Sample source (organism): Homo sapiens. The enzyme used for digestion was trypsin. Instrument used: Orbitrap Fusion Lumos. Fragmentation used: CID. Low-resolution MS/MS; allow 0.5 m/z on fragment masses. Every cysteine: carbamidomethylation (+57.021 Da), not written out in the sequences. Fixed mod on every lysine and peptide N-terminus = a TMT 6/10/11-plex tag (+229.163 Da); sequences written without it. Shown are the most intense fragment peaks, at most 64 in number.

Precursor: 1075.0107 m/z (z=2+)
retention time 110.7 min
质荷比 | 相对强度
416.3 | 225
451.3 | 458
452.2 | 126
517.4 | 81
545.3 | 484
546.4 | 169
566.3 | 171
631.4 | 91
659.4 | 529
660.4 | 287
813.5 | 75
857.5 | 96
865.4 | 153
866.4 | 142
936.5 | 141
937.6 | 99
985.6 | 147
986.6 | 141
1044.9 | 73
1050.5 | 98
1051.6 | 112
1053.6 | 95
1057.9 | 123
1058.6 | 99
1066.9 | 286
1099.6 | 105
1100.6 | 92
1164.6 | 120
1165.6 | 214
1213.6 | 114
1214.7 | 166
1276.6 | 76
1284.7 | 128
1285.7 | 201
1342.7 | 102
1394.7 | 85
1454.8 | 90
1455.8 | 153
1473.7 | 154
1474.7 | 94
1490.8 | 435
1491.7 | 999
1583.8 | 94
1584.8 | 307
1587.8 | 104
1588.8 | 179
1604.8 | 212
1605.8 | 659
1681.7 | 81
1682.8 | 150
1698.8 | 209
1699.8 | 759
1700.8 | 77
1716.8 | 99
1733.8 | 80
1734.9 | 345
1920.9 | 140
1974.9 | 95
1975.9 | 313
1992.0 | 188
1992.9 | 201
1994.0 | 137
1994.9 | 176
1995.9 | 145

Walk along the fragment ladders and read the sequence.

The neutral mass calculated from the precursor m/z 1075.0107 and charge 2+ is 2148.007 Da.

Series: y; read from: C-terminus; start: water plus a proton (19.018):
y ion 451.3: +432.3 = a gap (residues unknown)
y ion 566.3: +115.0 = D
y ion 865.4: +299.1 = a gap that could be L/I + W
y ion 936.5: +71.1 = A
y ion 1050.5: +114.0 = N
y ion 1164.6: +114.1 = N
y ion 1490.8: +326.2 = tentatively Y + Y
y ion 1604.8: +114.0 = N
y ion 1733.8: +129.0 = E
The last y ion falls 415.2 short of MH+, which corresponds to W with the terminal +229.16

From the N-terminus, the b series, with one proton (1.007) as its origin:
b1 416.3: +415.3 = W with the terminal +229.16
b2 545.3: +129.0 = E
b3 659.4: +114.1 = N
b5 857.5: +198.1 = a gap that could be P + T, or V + V
b6 985.6: +128.1 = Q
b7 1099.6: +114.0 = N
b8 1213.6: +114.0 = N
b9 1284.7: +71.1 = A
b11 1454.8: +170.1 = a gap that could be A + V, or G + L/I
b12 1583.8: +129.0 = E
b13 1698.8: +115.0 = D
b15 1974.9: +276.1 = a gap that could be E + F, or E + M(+15.99), or L/I + Y
Last b -> MH+ - H2O (whole peptide): 156.1 = R

What the steps support is WEN{198.1}QNNA{170.1}ED{276.1}R; they leave the rest open.

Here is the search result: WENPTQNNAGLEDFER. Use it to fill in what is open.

PT weighs 198.100, for the gap of 198.1.
GL weighs 170.106, for the gap of 170.1.
FE weighs 276.111, for the gap of 276.1.
Its calculated mass is 2148.008 Da, and the precursor gives 2148.007.

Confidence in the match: secure
Ions assigned: 451.3 = y3; 566.3 = y4; 865.4 = y7; 936.5 = y8; 1050.5 = y9; 1164.6 = y10; 1490.8 = y13; 1604.8 = y14; 1733.8 = y15; 416.3 = b1; 545.3 = b2; 659.4 = b3; 857.5 = b5; 985.6 = b6; 1099.6 = b7; 1213.6 = b8; 1284.7 = b9; 1454.8 = b11; 1583.8 = b12; 1698.8 = b13; 1974.9 = b15; 1473.7 = y13-NH3; 1587.8 = y14-NH3; 1716.8 = y15-NH3; 1681.7 = b13-NH3; 517.4 = a2; 631.4 = a3; 452.2 = y3 13C; 546.4 = b2 13C; 660.4 = b3 13C; 937.6 = y8 13C; 1100.6 = b7 13C; 1474.7 = y13-NH3 13C